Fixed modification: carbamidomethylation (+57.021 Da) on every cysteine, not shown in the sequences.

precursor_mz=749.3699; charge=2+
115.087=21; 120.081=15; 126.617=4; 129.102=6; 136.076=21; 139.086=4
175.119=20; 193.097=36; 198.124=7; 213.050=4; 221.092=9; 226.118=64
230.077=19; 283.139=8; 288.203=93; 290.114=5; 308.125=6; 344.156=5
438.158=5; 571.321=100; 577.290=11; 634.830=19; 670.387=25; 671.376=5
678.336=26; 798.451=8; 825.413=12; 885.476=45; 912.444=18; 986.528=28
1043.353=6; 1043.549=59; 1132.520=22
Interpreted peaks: 571.321 [y5+], 288.203 [y2+], 226.118 [PQ internal], 1043.549 [y10+], 885.476 [y8+], 986.528 [y9+], 670.387 [y6+], 175.119 [y1+], 230.077 [b2+], 634.830 [y12++], 283.139 [PQG internal], 798.451 [y7+], 198.124 [PQ-CO internal], 438.158 [b4-NH3+], 213.050 [b2-NH3+]
Peptide: DNPQGTSQVPADLR, probability 99%
PTMs: none
Mass error: +2.2 ppm
Share of listed intensity explained: 68%
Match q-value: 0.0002
Source protein: Guanylate cyclase soluble subunit alpha-2 (Gucy1a2, F8VQK3)
Organism: Mus musculus
Neutral mass: 1496.725 Da
Order taken from the database: D1-N2, P3-Q4, P10-D12

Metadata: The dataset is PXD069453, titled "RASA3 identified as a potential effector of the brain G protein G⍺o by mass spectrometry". The sample under study is from Mus musculus. Sample conditions: material: whole brain lysate immunoprecipitate; treatment: anti-Gαo IP, GTPγS; dose: 100 µM nucleotide; extract: gel plug in-gel tryptic digest. Enzymatic digestion was performed using trypsin. Spectrometer: Q Exactive Plus.